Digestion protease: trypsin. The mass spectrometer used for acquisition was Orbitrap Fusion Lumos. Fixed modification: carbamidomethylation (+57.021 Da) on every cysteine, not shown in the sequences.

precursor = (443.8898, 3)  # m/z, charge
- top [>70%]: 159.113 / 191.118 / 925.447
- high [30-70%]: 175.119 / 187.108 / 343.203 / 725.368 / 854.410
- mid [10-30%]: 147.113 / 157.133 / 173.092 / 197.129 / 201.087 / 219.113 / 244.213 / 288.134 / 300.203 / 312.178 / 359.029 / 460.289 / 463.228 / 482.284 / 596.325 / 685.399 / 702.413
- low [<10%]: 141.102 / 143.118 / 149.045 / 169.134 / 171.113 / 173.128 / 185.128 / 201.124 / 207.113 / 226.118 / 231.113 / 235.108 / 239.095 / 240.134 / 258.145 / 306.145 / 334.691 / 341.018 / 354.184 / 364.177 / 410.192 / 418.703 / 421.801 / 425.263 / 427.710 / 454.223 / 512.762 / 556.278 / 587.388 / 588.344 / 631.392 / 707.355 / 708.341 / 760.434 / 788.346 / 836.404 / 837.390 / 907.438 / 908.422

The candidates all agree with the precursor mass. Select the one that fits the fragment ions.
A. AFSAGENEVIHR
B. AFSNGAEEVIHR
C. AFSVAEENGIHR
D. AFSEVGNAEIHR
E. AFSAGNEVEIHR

Select C (AFSVAEENGIHR). Matching b and y ions: 7 for A, 7 for B, 14 for C, 7 for D and 7 for E.

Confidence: confident
Annotation:
VA-CO internal: 143.12
SV-CO internal: 159.11
VA internal: 171.11
AE-CO internal: 173.09
y1: 175.12
SV internal: 187.11
a2: 191.12
AE internal: 201.09
FS-CO internal: 207.11
b2: 219.11
FS internal: 235.11
SVA-H2O internal: 240.13
SVA internal: 258.15
b3-H2O: 288.13
b3: 306.15
y2: 312.18
y6-H2O^2: 354.18
y7-H2O^2: 418.70
y3: 425.26
y7^2: 427.71
y8-H2O^2: 454.22
y8^2: 463.23
y4: 482.28
y9^2: 512.76
y10^2: 556.28
y5: 596.33
y6-H2O: 707.36
y6-NH3: 708.34
y6: 725.37
y7-H2O: 836.40
y7-NH3: 837.39
y7: 854.41
y8-H2O: 907.44
y8-NH3: 908.42
y8: 925.45